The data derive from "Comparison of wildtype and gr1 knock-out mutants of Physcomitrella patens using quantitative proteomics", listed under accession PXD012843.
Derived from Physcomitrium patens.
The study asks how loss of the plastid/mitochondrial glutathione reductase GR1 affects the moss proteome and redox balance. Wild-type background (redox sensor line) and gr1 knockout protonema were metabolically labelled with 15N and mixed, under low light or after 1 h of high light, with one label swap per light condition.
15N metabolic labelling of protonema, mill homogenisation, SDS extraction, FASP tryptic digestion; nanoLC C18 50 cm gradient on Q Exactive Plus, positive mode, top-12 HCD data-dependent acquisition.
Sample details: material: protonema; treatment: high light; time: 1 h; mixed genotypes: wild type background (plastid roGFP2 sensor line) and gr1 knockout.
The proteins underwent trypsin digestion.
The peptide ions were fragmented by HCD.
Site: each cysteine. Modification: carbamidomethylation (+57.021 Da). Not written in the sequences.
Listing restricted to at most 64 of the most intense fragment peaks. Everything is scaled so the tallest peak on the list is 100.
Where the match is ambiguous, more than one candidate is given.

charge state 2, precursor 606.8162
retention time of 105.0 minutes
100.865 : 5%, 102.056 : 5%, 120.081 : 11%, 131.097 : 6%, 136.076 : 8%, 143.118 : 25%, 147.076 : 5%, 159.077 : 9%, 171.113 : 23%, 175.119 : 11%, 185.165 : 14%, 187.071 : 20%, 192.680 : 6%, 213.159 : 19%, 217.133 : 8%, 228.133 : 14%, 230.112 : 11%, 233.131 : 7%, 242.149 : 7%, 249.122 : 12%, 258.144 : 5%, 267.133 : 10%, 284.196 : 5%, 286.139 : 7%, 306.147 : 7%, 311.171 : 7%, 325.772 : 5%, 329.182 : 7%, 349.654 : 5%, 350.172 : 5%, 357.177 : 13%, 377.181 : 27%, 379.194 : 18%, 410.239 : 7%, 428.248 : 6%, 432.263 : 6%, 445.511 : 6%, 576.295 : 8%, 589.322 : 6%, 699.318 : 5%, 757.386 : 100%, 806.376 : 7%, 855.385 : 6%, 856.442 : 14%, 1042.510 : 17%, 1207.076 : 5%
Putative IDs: {"GLGEVPENLER": "99%"}
Modifications: none
Elemental formula: C51H85N15O19
Matched intensity: 52%
Bond coverage: 5 of 10
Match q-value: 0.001
Observed mass: 1211.618 Da
Specificity: one end was not made by the enzyme
Order not fixed by the main ion series: G1-L2, P6-E10
Fragment matches: 102.056 immonium E, 143.118 a2, 159.077 int GE-CO, 171.113 b2, 175.119 y1, 187.071 int GE, 228.133 b3, 286.139 int GEV, 329.182 a4, 357.177 b4, 379.194 y6²⁺, 757.386 y6, 856.442 y7, 1042.510 y9